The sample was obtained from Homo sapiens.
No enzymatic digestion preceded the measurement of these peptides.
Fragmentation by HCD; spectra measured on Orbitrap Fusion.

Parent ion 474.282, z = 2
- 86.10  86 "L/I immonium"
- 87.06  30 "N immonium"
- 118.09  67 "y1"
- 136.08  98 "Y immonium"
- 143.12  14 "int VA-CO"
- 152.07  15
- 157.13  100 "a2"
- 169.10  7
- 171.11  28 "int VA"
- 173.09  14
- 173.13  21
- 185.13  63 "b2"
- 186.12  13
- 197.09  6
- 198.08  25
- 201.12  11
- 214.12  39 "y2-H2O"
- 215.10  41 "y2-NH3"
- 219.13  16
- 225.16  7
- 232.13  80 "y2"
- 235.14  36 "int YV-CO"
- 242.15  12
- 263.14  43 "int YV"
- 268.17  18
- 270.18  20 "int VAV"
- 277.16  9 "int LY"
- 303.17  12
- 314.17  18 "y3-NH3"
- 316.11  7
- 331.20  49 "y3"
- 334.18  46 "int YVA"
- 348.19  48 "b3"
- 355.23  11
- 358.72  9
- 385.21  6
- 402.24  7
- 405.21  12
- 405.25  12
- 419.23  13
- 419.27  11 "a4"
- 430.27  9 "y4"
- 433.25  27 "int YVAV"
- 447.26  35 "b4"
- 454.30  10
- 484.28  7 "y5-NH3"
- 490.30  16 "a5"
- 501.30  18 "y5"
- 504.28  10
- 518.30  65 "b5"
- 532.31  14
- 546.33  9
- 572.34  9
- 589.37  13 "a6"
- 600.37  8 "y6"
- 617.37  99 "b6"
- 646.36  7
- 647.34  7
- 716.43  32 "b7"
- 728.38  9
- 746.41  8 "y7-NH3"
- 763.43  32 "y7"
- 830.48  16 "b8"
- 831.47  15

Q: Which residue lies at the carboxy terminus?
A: Valine, written V.

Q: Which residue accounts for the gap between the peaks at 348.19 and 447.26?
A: The spacing of 99.07 matches valine (V), whose residue mass is 99.07.

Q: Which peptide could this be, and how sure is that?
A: ALYVAVVNV
Match confidence: very high, 99%